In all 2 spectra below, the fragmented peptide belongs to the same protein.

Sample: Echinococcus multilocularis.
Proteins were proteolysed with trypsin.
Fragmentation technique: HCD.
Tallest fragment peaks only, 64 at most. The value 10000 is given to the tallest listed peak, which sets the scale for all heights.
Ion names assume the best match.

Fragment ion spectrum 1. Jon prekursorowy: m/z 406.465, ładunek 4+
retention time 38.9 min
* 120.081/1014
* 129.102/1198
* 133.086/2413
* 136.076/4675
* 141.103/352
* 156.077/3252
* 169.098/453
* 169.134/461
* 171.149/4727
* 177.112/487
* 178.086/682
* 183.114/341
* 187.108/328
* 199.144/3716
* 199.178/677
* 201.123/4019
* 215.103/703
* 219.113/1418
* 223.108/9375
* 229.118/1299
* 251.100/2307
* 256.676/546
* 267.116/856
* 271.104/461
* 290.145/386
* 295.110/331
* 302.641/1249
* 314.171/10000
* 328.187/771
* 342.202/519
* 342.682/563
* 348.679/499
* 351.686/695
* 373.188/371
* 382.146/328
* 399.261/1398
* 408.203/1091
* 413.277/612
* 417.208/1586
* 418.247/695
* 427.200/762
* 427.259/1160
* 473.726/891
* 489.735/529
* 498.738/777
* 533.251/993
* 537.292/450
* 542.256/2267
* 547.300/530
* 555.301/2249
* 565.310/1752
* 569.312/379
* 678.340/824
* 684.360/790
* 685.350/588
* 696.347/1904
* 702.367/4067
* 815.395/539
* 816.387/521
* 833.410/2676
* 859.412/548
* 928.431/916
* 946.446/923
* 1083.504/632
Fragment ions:
ion	m/z
y1 +H	156.077
y2 +D	271.104
y3 +R	427.200
y4 +K	555.301
y5 +F	702.367
y5(2+)	351.686
y6 +M	833.410
y6(2+)	417.208
y7(2+) +Y	498.738
y8 +S	1083.504
y8(2+)	542.256
b2 +VV	199.144
b3 +D	314.171
b4 +L	427.259
y4-H2O	537.292
y5-H2O	684.360
y5-H2O(2+)	342.682
y6-H2O	815.395
y6-NH3	816.387
y6-H2O(2+)	408.203
y7-H2O(2+)	489.735
y8-H2O(2+)	533.251
a2	171.149
a4	399.261
internal IS-H2O	183.114
internal VD-CO	187.108
internal IS	201.123
internal VD	215.103
internal DL	229.118
internal YM-CO	267.116
internal YM	295.110
internal VDL	328.187
internal DLI	342.202
internal SYM	382.146
internal FKRD	547.300
F immonium	120.081
Y immonium	136.076
Assignment: VVDLISYMFKRDH
Match confidence: high, 99%

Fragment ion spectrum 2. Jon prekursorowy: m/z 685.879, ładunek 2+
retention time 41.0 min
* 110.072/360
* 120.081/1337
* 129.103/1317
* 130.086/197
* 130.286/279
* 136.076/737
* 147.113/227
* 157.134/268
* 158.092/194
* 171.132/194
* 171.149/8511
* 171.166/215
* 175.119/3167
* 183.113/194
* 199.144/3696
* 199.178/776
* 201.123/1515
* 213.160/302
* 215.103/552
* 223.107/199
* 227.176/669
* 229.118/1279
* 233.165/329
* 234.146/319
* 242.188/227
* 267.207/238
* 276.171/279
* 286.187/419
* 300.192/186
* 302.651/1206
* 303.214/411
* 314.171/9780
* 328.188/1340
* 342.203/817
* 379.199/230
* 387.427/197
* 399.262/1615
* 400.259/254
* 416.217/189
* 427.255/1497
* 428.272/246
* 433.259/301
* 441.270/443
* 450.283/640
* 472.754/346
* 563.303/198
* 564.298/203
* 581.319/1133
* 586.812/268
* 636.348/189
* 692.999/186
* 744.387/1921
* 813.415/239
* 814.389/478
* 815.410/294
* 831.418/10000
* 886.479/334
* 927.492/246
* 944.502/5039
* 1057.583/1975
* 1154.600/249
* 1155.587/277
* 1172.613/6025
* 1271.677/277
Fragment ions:
ion	m/z
y1 +R	175.119
y2 +K	303.214
y3 +F	450.283
y4 +M	581.319
y5 +Y	744.387
y6 +S	831.418
y6(2+)	416.217
y7 +I	944.502
y7(2+)	472.754
y8 +L	1057.583
y9 +D	1172.613
y9(2+)	586.812
y10 +V	1271.677
y10(2+)	636.348
b2 +VV	199.144
b3 +D	314.171
b4 +L	427.255
y1-NH3	158.092
y2-NH3	286.187
y3-NH3	433.259
y4-NH3	564.298
y6-H2O	813.415
y6-NH3	814.389
y9-H2O	1154.600
y9-NH3	1155.587
a2	171.149
a4	399.262
internal IS-H2O	183.113
internal IS	201.123
internal VD	215.103
internal LI	227.176
internal DL	229.118
internal FK	276.171
internal VDL	328.188
internal DLI	342.203
internal VDLI	441.270
F immonium	120.081
Y immonium	136.076
Assignment: VVDLISYMFKR
Match confidence: high, 99%

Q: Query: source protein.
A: Glyceraldehyde-3-phosphate dehydrogenase (Q27652).

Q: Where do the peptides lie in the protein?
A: VVDLISYMFKR (324-334), VVDLISYMFKRDH (324-336).

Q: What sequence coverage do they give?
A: 4%, that is 13 of 336 residues.